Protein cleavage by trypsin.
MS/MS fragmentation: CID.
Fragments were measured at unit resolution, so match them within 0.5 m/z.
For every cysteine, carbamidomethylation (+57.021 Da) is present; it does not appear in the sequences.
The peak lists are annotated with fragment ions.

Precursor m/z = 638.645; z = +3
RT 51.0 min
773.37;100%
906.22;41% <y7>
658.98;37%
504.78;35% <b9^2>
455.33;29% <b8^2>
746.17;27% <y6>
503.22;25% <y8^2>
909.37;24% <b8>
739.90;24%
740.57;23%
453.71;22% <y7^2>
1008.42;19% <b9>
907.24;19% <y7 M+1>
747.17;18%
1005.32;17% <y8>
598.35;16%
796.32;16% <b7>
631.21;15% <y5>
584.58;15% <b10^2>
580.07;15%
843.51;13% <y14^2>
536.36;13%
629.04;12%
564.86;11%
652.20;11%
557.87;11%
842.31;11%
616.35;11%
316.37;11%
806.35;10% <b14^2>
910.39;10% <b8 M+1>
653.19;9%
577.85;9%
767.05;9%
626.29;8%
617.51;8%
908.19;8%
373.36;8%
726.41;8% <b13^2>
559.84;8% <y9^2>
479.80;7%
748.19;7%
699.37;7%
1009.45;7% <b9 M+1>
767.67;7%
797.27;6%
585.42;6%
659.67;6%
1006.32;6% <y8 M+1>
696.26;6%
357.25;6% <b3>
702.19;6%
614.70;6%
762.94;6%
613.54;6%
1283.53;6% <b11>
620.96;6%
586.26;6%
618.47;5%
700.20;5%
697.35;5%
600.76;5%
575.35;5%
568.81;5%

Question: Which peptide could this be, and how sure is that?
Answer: DLKPENVLVCDPACQR
Est. probability: 99%

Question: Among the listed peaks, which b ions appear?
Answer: b3, b7, b8, b9, b10, b11, b13 and b14.

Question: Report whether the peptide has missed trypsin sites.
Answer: None present.

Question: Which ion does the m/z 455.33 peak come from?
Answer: m/z 455.33 corresponds to b8^2, i.e. the first 8 residues (DLKPENVL), charge 2+.